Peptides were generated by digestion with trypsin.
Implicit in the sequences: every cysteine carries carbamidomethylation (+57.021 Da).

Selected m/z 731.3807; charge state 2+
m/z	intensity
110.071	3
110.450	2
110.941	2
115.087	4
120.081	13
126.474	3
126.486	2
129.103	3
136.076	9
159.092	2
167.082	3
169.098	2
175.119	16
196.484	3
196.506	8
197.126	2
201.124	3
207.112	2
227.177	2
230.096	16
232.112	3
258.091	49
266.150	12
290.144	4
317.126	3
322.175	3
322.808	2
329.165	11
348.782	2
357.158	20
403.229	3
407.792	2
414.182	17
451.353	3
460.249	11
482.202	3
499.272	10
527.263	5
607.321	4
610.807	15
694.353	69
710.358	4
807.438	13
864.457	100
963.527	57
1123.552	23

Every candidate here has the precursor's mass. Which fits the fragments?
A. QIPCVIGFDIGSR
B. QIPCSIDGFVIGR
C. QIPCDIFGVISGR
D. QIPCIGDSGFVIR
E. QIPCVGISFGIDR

The peptide is QIPCVGISFGIDR (E). For the b and y ions, the match counts are 6 for A, 4 for B, 4 for C, 4 for D and 11 for E.

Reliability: almost certain, 99%
Marked peaks:
ion	m/z
y8	864.46
y6	694.35
y9	963.53
int PC	258.09
y10	1123.55
int PCV	357.16
int PCVG	414.18
int PC-CO	230.10
y1	175.12
y11++	610.81
immonium F	120.08
y7	807.44
y4	460.25
int PCVGI	527.26
y5	607.32
y2	290.14
b4-NH3	482.20
y3	403.23
int CVG	317.13
int IS	201.12
b3-NH3	322.18